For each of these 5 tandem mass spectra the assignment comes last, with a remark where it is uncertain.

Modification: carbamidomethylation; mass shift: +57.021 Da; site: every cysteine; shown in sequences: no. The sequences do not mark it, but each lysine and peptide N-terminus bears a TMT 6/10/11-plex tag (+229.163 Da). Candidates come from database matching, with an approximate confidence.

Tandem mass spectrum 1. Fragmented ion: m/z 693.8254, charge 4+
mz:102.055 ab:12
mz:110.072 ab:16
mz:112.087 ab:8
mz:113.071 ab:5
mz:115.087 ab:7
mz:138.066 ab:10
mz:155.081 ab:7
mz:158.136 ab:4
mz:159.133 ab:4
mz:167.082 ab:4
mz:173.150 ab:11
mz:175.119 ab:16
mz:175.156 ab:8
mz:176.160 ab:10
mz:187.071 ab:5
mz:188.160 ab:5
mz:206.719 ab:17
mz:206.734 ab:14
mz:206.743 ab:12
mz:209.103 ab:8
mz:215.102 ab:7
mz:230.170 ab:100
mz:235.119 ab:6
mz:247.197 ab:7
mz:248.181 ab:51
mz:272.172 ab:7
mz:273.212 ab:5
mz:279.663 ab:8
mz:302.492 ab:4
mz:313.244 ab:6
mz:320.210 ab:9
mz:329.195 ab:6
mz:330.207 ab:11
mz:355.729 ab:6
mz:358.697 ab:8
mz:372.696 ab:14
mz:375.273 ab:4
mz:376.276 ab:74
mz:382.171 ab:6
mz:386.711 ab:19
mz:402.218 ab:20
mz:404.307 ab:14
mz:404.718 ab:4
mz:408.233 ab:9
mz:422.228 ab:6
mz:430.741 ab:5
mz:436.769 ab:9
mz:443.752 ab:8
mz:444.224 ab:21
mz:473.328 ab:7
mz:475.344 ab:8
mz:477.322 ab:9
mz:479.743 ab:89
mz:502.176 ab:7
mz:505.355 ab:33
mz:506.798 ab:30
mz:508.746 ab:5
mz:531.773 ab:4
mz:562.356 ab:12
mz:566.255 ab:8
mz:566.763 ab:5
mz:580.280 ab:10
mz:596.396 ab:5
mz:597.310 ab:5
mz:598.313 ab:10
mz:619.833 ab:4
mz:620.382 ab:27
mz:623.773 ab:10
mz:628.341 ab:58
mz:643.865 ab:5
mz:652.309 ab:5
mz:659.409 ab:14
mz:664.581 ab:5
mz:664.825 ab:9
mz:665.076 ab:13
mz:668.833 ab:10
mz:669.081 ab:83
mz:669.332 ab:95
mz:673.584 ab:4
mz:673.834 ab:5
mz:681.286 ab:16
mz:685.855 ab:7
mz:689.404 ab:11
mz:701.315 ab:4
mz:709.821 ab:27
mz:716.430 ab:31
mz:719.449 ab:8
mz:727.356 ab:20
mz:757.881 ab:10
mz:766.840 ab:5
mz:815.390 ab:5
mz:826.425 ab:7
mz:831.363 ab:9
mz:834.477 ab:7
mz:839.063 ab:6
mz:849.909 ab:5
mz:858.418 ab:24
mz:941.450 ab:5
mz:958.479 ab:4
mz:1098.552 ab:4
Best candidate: GDRGEVDSNGSDGGEAS[Phospho]RGPWK as its M+1 isotope
Match probability: 99%
Formula: C105[13C]8H178N33[15N]2O44P | From protein: Lysine-specific demethylase 3B (KDM3B, Q7LBC6) | Taxon: Homo sapiens
Peak labels: 376.276 is y1 | 562.356 is y2 | 659.409 is y3 | 330.207 is y3^2 | 716.430 is y4 | 436.769 is y5^2 | 402.218 is b2 | 279.663 is b3^2 | 372.696 is b5^2 | 422.228 is b6^2 | 958.479 is b7 | 479.743 is b7^2 | 580.280 is b9^2 | 652.309 is b11^2 | 709.821 is b12^2 | 766.840 is b14^2 | 831.363 is b15^2 | 506.798 is y7-H3PO4^2 | 628.341 is y10-H3PO4^2 | 685.855 is y11-H3PO4^2 | 757.881 is y13-H3PO4^2 | 858.418 is y15-H3PO4^2 | 598.313 is b4-NH3 | 727.356 is b5-NH3 | 826.425 is b6-NH3 | 941.450 is b7-NH3 | 701.315 is b12-NH3^2 | 669.081 is precursor-H3PO4^4 | 155.081 is internal GP | 187.071 is internal GE | 215.102 is internal VD | 102.055 is Imm-E | 112.087 is Imm-R-NH3 | 230.170 is cleaved tag | 669.332 is precursor-H3PO4^4 13C

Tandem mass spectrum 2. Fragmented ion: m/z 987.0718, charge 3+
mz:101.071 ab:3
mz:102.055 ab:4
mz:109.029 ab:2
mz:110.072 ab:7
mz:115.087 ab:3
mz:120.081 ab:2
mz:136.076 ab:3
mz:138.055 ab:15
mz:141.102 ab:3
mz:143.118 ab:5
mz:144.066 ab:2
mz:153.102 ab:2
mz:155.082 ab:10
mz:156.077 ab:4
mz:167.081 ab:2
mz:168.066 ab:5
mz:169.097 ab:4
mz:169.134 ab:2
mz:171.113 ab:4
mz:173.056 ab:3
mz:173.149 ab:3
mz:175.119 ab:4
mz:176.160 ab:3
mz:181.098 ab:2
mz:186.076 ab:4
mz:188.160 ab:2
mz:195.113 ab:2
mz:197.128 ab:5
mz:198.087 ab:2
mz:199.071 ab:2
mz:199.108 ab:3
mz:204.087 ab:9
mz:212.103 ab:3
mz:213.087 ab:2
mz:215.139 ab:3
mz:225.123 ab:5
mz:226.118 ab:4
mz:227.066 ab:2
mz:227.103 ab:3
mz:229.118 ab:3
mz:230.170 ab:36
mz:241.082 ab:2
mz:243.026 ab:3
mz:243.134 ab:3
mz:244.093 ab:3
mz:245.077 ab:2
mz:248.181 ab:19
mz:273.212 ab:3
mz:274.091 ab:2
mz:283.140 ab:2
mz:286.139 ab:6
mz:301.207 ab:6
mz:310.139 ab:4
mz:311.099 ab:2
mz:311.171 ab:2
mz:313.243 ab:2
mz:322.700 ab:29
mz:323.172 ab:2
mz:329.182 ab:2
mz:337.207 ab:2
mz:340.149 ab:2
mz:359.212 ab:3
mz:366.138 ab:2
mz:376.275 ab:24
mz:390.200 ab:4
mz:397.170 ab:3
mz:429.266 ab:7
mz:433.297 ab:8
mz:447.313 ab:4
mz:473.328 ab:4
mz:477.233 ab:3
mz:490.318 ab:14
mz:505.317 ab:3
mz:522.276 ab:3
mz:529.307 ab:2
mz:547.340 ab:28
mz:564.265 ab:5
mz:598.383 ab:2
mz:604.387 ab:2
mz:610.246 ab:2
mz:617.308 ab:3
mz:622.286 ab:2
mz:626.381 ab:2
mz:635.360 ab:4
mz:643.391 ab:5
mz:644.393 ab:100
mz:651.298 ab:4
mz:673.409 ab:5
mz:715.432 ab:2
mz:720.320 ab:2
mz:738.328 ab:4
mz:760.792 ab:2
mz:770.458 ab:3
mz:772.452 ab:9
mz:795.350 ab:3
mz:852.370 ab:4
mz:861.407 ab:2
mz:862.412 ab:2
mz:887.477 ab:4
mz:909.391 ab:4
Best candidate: no confident match

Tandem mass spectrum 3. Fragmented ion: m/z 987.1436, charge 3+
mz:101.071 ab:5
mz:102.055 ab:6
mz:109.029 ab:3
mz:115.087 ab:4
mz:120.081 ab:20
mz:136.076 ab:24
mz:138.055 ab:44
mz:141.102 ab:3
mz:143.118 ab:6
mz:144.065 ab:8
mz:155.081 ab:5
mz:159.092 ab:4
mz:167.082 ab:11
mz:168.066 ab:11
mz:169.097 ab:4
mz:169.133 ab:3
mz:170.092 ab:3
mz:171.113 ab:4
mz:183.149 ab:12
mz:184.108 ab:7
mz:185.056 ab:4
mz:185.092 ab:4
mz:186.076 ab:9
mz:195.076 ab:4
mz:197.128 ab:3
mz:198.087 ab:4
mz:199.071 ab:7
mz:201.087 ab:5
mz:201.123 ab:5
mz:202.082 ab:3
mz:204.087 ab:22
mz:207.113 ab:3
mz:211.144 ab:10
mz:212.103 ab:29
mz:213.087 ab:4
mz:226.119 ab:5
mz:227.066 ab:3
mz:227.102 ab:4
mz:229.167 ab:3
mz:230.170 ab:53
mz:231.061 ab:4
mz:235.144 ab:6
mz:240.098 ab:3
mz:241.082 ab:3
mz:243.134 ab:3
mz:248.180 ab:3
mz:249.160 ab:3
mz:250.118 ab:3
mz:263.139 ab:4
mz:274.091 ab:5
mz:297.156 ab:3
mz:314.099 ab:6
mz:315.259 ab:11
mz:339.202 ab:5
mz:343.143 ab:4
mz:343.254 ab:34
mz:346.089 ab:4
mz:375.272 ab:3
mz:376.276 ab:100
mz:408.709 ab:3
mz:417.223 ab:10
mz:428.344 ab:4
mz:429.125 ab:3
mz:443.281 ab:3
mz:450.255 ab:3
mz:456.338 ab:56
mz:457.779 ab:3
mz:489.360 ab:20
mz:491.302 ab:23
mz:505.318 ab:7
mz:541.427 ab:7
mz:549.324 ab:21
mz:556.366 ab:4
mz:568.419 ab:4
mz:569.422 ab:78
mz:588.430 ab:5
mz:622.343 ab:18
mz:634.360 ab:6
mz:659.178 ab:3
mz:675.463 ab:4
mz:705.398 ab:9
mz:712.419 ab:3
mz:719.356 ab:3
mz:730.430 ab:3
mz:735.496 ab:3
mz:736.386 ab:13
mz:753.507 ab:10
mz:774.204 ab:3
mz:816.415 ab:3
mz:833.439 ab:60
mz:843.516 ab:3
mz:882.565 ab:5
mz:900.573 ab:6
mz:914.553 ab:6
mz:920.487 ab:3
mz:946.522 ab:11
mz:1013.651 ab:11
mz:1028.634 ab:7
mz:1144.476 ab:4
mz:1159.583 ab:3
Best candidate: no confident match

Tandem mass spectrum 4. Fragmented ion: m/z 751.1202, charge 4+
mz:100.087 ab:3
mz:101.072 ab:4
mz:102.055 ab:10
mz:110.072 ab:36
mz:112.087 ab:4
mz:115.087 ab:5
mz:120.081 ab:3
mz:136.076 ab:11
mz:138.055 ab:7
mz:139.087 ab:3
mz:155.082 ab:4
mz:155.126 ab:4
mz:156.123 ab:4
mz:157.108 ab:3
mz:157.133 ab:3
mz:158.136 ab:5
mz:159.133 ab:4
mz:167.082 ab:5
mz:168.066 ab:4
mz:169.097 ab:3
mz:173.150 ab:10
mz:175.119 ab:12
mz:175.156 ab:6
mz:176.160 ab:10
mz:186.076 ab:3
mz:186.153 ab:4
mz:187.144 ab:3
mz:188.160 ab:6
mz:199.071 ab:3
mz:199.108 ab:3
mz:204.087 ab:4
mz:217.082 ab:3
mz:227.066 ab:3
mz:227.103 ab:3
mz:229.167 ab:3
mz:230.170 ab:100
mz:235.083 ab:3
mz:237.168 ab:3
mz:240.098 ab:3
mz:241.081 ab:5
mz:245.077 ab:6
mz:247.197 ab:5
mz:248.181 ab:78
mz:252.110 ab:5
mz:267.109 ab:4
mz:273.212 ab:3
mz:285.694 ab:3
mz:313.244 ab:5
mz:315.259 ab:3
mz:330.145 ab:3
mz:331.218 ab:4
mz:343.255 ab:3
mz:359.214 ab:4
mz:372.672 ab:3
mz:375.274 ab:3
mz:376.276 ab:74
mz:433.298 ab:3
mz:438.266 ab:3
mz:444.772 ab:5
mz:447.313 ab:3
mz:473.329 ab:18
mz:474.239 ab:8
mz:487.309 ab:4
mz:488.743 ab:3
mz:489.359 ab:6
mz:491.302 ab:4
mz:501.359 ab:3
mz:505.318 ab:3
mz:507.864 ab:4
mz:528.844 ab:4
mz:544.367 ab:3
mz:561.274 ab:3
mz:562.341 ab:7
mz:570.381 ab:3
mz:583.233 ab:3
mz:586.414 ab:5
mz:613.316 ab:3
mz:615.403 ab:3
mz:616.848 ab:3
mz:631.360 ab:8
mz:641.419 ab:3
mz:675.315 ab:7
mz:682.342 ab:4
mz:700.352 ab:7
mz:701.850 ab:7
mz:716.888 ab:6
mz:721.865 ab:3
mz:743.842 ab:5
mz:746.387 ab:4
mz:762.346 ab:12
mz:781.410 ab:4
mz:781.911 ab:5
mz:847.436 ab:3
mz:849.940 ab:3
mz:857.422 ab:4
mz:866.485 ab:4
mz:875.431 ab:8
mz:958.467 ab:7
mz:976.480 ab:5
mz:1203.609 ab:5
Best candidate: EDSNSLTLNHEAEKEDS[Phospho]ADK as its M+2 isotope
Match probability: 99%
Formula: C113[13C]12H203N29[15N]3O50P | From protein: Rab9 effector protein with kelch motifs (RABEPK, Q7Z6M1) | Taxon: Homo sapiens
Peak labels: 376.276 is y1 | 491.302 is y2 | 562.341 is y3 | 359.214 is b1 | 474.239 is b2 | 561.274 is b3 | 675.315 is b4 | 762.346 is b5 | 875.431 is b6 | 976.480 is b7 | 1203.609 is b9 | 631.360 is y4-H3PO4 | 616.848 is y7-H3PO4^2 | 716.888 is y9-H3PO4^2 | 781.410 is y10-H3PO4^2 | 849.940 is y11-H3PO4^2 | 857.422 is b6-H2O | 958.467 is b7-H2O | 331.218 is a1 | 847.436 is a6 | 102.055 is Imm-E | 110.072 is Imm-H | 230.170 is cleaved tag | 781.911 is y10-H3PO4^2 13C

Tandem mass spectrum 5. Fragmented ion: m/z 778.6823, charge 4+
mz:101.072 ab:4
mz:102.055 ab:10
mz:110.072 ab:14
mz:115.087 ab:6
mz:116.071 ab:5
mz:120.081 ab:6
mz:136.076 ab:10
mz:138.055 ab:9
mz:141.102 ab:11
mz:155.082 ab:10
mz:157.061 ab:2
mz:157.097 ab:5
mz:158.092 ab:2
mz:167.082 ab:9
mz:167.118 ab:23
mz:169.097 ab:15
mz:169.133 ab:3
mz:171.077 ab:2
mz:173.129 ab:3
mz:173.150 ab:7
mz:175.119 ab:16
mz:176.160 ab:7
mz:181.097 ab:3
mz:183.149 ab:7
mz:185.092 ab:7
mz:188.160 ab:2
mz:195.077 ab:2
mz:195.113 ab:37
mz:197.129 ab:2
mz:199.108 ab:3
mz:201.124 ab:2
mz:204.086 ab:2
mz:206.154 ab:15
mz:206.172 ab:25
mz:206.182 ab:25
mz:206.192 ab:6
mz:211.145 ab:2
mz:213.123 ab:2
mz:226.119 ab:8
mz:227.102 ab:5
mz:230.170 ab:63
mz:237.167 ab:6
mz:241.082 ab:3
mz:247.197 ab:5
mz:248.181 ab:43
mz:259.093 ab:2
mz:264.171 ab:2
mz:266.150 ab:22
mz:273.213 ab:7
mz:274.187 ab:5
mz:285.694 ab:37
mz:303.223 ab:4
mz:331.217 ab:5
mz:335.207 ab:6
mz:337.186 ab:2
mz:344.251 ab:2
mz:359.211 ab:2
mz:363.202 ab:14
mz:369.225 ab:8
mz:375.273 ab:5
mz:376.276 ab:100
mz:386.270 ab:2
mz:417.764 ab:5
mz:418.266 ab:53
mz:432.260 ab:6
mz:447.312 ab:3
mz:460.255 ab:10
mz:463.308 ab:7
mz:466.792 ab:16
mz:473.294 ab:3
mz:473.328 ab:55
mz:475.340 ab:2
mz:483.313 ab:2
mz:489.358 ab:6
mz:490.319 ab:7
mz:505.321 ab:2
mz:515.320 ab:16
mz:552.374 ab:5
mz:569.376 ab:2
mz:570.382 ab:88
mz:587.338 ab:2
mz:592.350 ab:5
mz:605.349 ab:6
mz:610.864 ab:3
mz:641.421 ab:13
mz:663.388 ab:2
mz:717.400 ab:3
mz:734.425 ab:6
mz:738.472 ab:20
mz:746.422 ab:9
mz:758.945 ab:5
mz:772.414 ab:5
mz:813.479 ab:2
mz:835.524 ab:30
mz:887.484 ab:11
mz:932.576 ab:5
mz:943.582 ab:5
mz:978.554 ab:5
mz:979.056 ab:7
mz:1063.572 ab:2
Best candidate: unknown

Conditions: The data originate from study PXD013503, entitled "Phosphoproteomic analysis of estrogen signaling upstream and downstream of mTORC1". The analysed material came from Homo sapiens. Instrument of acquisition: Q Exactive.